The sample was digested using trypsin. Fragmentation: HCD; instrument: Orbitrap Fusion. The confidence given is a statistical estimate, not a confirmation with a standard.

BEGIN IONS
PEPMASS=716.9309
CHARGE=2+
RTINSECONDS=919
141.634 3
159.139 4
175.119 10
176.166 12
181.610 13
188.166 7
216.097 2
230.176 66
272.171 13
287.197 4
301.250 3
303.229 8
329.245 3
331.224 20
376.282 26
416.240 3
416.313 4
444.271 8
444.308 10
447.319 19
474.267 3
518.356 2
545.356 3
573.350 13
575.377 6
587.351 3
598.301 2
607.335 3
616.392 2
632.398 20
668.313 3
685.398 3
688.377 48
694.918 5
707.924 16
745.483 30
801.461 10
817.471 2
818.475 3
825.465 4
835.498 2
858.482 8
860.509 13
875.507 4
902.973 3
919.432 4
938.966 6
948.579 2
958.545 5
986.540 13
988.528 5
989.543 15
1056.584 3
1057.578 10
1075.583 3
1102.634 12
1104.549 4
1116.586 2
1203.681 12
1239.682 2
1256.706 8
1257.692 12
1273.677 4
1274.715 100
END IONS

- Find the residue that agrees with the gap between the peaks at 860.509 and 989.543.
  The difference is 129.034, which corresponds to glutamate (E), residue mass 129.043.

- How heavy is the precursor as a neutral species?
  1431.847 Da, the result of (m/z minus 1.00728) times 2.

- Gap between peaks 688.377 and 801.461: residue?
  Gap of 113.084 observed, consistent with residue mass 113.084 for leucine or isoleucine (L/I).

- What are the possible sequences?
  1. [+229.1629]-TLEDLGQAK[+229.1629] (99%)

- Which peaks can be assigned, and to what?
  b4 688.377; y5 745.483; y1 376.282; y4 632.398; b1 331.224; y2 447.319; parent-H2O^2 707.924; y7 989.543; b3 573.350; b7 986.540; y6 860.509; y8 1102.634; b8 1057.578; b2 444.308; b5 801.461; a1 303.229; b6 858.482; y3 575.377; a7 958.545; a2 416.313; a3 545.356

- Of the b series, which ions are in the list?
  b1, b2, b3, b4, b5, b6, b7 and b8.

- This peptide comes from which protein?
  Chaperonin GroEL (groEL, P0A6F7), residues 313 to 321.

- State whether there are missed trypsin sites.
  None were missed.

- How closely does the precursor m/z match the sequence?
  By calculation the m/z is 716.9242, which means an error of +9.3 ppm.